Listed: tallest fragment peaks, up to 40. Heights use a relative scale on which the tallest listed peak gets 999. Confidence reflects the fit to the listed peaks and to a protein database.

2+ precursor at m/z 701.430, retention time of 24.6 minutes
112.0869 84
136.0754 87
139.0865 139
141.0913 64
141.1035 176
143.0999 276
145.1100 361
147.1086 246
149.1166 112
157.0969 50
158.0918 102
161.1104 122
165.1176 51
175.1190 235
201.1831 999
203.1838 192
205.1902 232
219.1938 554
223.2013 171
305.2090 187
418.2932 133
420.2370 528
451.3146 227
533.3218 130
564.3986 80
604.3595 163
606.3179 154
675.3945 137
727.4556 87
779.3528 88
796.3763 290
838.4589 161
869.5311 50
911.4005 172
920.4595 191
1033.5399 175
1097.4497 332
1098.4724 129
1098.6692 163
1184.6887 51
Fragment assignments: 136.0754 -> immonium Y, 305.2090 -> cleaved tag, 420.2370 -> b1, 451.3146 -> y1, 533.3218 -> b2, 564.3986 -> y2, 604.3595 -> b3, 675.3945 -> b4, 727.4556 -> y3, 838.4589 -> b5, 869.5311 -> y5
Top hit: (itraq8)-DIAAYIK(itraq8)
Certainty: 50%
Close rivals: (itraq8)-DLAAYLK(itraq8) (50%)

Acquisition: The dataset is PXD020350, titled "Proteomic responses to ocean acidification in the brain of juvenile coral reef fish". Source species: Acanthochromis polyacanthus. Conditions of this sample: material: whole brain; time: juvenile, 5 weeks old; extract: protein, tryptic peptides, SCX fractionated; mixed channels: control and elevated CO2 (short-term, long-term, inter-generational) for sensitive and tolerant parental phenotypes. The protease used was trypsin. Instrument for these spectra: Q Exactive HF.